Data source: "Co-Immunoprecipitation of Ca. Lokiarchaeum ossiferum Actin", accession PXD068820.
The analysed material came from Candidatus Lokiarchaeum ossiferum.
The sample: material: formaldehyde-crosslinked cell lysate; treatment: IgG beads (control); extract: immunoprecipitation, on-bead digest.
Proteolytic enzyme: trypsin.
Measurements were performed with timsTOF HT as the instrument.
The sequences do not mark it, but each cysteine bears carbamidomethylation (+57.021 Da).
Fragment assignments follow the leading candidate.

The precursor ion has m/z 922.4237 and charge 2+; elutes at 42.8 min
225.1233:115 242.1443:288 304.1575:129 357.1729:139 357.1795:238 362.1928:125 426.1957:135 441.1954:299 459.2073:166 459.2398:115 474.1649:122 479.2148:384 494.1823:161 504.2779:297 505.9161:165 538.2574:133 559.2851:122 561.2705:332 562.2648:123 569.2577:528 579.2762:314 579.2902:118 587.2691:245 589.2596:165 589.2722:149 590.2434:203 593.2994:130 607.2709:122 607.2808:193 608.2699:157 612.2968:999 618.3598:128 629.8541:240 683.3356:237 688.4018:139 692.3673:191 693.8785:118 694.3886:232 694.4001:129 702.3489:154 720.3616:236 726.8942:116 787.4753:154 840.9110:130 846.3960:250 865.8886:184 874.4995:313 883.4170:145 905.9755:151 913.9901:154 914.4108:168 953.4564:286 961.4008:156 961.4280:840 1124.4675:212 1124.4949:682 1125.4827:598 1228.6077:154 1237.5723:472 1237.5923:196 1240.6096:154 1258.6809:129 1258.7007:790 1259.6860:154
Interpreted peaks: y5 (612.2968); y6 (683.3356); y7 (846.3960); y8 (961.4280); y9 (1124.4949); y10 (1237.5723); y14++ (865.8886); b3 (357.1795); b5 (607.2709); b6 (720.3616); b7 (883.4170); b2-NH3 (225.1233); b4-H2O (426.1957); b5-H2O (589.2596); b5-NH3 (590.2434); b6-H2O (702.3489); a5 (579.2762); int(DSYL) (479.2148)
Candidate peptides:
1) IQDSYLYDYASYSQK (0.99)
Modified residues: none
Theoretical neutral mass: 1842.8312 Da
Precursor error: +0.9 ppm
Source protein: dolichyl-phosphooligosaccharide-protein glycotransferase (NEF87_003538, A0ABY6HV96)
Organism: Candidatus Lokiarchaeum
Precursor neutral mass: 1842.833 Da
Order taken from the database: Q2-D3, S4-Y5, S11-K15